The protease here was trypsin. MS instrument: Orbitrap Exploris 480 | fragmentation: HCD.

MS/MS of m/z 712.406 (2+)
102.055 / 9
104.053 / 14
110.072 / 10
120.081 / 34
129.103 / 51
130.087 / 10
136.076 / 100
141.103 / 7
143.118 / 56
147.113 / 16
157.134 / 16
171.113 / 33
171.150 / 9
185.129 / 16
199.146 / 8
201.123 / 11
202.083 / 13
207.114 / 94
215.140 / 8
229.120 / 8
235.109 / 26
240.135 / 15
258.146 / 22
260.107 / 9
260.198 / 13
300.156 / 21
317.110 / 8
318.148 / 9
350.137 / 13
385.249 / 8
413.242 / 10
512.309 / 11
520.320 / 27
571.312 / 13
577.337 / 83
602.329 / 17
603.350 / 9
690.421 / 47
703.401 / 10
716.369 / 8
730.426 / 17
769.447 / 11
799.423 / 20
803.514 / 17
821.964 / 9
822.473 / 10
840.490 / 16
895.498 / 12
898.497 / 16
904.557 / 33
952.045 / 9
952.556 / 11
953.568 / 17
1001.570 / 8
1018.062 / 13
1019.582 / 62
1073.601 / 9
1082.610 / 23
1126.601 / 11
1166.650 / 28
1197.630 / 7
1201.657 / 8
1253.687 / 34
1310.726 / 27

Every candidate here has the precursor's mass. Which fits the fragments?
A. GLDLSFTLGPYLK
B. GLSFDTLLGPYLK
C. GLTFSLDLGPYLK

B

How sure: very likely
Identified fragments: 120.081: F immonium; 129.103: y1-H2O; 130.087: y1-NH3; 136.076: Y immonium; 143.118: a2; 147.113: y1; 171.113: b2; 201.123: internal LS; 207.114: internal SF-CO; 215.140: internal TL; 235.109: internal SF; 240.135: b3-H2O; 258.146: b3; 260.198: y2; 318.148: internal GPY; 350.137: internal SFD; 385.249: internal TLLG; 520.320: y4; 577.337: y5; 690.421: y6; 716.369: b7-H2O; 803.514: y7; 904.557: y8; 1001.570: y9-H2O; 1019.582: y9; 1166.650: y10; 1253.687: y11